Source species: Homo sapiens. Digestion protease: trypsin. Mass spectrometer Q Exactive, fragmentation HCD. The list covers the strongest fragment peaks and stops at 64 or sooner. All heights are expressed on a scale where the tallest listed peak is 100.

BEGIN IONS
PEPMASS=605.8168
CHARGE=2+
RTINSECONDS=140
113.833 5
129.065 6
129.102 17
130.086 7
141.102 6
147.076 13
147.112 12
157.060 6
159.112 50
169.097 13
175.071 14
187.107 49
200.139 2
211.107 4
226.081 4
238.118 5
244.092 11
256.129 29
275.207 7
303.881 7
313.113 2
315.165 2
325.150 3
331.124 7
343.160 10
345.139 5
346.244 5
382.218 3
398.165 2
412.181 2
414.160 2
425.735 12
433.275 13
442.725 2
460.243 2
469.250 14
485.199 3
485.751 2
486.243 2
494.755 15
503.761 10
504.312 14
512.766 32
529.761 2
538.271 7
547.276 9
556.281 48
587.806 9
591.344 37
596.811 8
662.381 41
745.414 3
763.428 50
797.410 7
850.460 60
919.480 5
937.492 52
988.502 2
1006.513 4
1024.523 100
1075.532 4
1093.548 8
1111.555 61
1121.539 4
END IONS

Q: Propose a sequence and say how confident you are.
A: VSSSSTASASAKK, very high, 99%

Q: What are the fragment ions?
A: 147.112 is y1; 275.207 is y2; 346.244 is y3; 433.275 is y4; 504.312 is y5; 591.344 is y6; 662.381 is y7; 763.428 is y8; 382.218 is y8^2+; 850.460 is y9; 425.735 is y9^2+; 937.492 is y10; 469.250 is y10^2+; 1024.523 is y11; 512.766 is y11^2+; 1111.555 is y12; 556.281 is y12^2+; 187.107 is b2; 129.102 is y1-H2O; 130.086 is y1-NH3; 745.414 is y8-H2O; 919.480 is y10-H2O; 460.243 is y10-H2O^2+; 1006.513 is y11-H2O; 503.761 is y11-H2O^2+; 1093.548 is y12-H2O; 547.276 is y12-H2O^2+; 169.097 is b2-H2O; 256.129 is b3-H2O; 343.160 is b4-H2O; 159.112 is a2; 596.811 is precursor-H2O^2+; 147.076 is int SS-CO; 157.060 is int SS-H2O; 175.071 is int SS; 200.139 is int AK

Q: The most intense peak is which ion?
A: At m/z 1024.523: y11, corresponding to the last 11 residues (SSSTASASAKK), charge 1+.

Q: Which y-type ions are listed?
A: y1, y2, y3, y4, y5, y6, y7, y8, y9, y10, y11 and y12.

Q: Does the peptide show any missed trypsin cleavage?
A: Total missed: 1 (after K12).

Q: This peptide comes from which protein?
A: Hydroxyacyl-coenzyme A dehydrogenase, mitochondrial (HADH, Q16836), residues 12 to 24.